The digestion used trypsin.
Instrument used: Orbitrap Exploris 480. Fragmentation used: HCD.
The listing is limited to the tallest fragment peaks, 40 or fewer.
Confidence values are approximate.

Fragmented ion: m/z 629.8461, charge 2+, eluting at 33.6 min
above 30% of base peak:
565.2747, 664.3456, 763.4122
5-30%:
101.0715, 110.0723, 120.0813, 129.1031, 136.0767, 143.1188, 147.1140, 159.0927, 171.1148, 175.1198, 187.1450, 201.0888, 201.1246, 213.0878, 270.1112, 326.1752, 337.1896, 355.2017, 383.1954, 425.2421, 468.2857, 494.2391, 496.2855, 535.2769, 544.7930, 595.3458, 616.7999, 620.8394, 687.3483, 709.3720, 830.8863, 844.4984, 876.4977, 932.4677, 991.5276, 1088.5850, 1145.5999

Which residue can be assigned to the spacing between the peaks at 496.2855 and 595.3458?
A gap of 99.0603 fits valine (V), residue mass 99.0684.

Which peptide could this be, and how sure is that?
LGPDLVVAGFDR (prob. 0.99)

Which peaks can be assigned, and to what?
120.0813 immonium F
143.1188 a(2)
171.1148 b(2)
175.1198 y(1)
213.0878 int PD
270.1112 int GPD
326.1752 int PDL
355.2017 a(4)
383.1954 b(4)
425.2421 int PDLV
468.2857 a(5)
494.2391 y(4)
496.2855 b(5)
544.7930 y(10) 2+
565.2747 y(5)
595.3458 b(6)
620.8394 p-H2O 2+
664.3456 y(6)
763.4122 y(7)
876.4977 y(8)
991.5276 y(9)
1088.5850 y(10)
1145.5999 y(11)

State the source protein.
Oxidoreductase (C3Y92_10630, A0A4V0YQV8, Solidesulfovibrio carbinolicus), residues 583 to 594.